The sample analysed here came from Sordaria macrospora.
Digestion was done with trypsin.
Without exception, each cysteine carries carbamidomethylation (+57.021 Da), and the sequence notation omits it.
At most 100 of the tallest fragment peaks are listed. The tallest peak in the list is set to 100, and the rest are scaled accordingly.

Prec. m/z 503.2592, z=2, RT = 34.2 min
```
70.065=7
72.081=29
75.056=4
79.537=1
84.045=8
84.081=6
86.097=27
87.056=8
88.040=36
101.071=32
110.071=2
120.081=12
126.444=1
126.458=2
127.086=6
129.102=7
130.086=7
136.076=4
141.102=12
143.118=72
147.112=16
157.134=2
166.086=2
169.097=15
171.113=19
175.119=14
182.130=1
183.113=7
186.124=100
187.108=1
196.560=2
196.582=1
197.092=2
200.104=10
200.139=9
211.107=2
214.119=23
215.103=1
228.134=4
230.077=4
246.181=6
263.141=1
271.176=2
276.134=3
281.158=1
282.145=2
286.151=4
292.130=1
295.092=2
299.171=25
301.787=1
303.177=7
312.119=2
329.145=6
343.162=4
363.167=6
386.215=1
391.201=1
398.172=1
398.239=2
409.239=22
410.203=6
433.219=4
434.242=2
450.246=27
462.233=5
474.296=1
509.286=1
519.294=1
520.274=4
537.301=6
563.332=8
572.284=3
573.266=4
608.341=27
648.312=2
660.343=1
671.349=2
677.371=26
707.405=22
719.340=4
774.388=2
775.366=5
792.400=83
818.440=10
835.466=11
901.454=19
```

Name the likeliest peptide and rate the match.
NVDNIFQR
Probability: 99%
Next best: none close

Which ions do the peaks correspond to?
175.119 y1 | 303.177 y2 | 450.246 y3 | 563.332 y4 | 677.371 y5 | 792.400 y6 | 214.119 b2 | 329.145 b3 | 286.151 y2-NH3 | 433.219 y3-NH3 | 660.343 y5-NH3 | 774.388 y6-H2O | 775.366 y6-NH3 | 197.092 b2-NH3 | 312.119 b3-NH3 | 87.056 a1 | 186.124 a2 | 187.108 int. VD-CO | 200.139 int. NI-CO | 215.103 int. VD | 228.134 int. NI | 230.077 int. DN | 276.134 int. FQ | 343.162 int. DNI | 72.081 imm V | 84.045 imm Q-NH3 | 86.097 imm L/I | 88.040 imm D | 101.071 imm Q | 120.081 imm F
Likely co-fragmented peptide: GIQVAQYVK [z=2] - 147.112 y1 | 171.113 b2 | 246.181 y2 | 299.171 b3 | 398.239 b4 | 537.301 y4 | 608.341 y5 | 707.405 y6 | 835.466 y7